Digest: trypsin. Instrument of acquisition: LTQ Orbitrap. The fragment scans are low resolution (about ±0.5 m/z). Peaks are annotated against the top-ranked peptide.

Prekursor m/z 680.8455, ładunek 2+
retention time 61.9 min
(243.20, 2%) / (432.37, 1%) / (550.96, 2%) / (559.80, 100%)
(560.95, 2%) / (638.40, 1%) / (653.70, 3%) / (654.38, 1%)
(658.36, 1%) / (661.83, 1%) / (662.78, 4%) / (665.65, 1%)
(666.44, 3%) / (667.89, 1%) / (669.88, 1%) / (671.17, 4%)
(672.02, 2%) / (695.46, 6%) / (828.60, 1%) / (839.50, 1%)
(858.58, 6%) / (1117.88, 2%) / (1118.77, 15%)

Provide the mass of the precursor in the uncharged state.
Applying (m/z − 1.00728) × 2 yields 1359.676 Da.

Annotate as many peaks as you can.
858.58 -> y(7), 1118.77 -> y(9) +PY, 559.80 -> y(9) 2+, 666.44 -> b(5), 550.96 -> y(9)-H2O 2+

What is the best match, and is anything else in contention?
IEPYYGSLQER[+6.0201]
Chance of being right: 99%

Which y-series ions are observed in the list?
y7 and y9.